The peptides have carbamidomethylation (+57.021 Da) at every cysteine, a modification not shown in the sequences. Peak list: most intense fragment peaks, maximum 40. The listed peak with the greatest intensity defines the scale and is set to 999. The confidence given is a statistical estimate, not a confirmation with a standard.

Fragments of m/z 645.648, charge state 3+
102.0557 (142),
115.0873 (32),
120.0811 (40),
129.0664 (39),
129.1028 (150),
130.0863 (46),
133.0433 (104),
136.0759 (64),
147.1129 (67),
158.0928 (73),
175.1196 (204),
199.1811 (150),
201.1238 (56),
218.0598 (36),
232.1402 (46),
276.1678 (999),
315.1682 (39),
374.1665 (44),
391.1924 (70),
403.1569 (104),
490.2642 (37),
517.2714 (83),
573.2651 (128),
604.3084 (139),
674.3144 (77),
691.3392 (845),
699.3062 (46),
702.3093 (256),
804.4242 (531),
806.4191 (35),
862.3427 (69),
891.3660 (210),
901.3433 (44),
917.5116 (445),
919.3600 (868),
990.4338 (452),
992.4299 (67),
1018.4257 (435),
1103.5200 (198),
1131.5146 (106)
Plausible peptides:
1) ERDTAECGVLISNVDTR (prob. 99%)
Modifications: only the fixed ones
Theoretical neutral mass: 1933.9164 Da
Share of listed intensity explained: 87%
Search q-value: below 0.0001
Precursor neutral mass: 1933.922 Da
Stretches of unproven order: E1-A5
Peak labels: 175.1196 y1, 276.1678 y2, 391.1924 y3, 490.2642 y4, 604.3084 y5, 691.3392 y6, 804.4242 y7, 917.5116 y8, 573.2651 b5, 702.3093 b6, 862.3427 b7, 919.3600 b8, 1018.4257 b9, 1131.5146 b10, 158.0928 y1-17, 374.1665 y3-17, 674.3144 y6-17, 901.3433 b8-18, 102.0557 a1, 891.3660 a8, 990.4338 a9, 1103.5200 a10, 201.1238 int(IS), 218.0598 int(CG), 315.1682 int(ISN), 133.0433 Imm-C(cam)

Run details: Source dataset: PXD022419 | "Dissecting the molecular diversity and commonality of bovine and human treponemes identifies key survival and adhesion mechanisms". Sample conditions: material: cell pellet. Protein digestion was performed with trypsin. These spectra were measured on Q Exactive.